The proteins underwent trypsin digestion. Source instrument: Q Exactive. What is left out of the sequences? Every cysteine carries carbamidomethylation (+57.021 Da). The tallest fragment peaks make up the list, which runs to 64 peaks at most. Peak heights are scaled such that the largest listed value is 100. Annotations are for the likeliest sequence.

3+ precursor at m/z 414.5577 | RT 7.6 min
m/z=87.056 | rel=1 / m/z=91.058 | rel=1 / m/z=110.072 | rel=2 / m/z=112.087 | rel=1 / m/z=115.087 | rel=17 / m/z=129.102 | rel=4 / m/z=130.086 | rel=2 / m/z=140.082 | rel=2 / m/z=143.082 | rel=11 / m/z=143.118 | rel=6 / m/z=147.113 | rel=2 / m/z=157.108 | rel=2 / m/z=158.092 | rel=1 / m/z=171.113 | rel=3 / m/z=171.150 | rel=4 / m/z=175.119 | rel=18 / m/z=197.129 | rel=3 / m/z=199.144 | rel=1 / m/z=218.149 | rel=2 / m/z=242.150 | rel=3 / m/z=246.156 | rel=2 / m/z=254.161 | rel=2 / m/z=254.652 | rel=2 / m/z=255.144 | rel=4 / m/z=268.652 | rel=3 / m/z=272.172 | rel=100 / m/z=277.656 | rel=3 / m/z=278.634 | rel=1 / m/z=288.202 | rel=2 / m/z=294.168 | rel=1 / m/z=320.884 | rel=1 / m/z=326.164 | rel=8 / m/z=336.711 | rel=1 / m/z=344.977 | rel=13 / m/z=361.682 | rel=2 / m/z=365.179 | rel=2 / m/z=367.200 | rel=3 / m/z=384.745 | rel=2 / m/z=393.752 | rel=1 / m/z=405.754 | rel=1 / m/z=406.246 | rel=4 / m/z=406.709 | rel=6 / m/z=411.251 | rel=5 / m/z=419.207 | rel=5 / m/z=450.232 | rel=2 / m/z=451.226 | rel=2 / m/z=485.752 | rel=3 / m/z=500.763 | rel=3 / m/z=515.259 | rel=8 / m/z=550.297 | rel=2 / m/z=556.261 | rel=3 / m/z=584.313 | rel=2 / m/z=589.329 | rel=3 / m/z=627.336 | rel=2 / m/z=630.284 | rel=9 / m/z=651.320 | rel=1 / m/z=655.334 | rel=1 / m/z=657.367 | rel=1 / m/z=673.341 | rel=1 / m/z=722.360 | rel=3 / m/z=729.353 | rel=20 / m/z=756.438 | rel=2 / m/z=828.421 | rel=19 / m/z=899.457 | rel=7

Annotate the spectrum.
  175.119 y1
  272.172 y2
  451.226 y7++
  500.763 y8++
  550.297 y9++
  367.200 y9+++
  143.082 b2
  242.150 b3
  485.752 b9++
  157.108 y1-H2O
  158.092 y1-NH3
  254.161 y2-H2O
  255.144 y2-NH3
  115.087 a2
  143.118 AV-CO internal
  171.113 AV internal
  171.150 VV-CO internal
  199.144 VV internal
  515.259 DKDR internal
  112.087 R-NH3 immonium

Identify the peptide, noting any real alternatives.
1) AAVVDKDRDPR | firm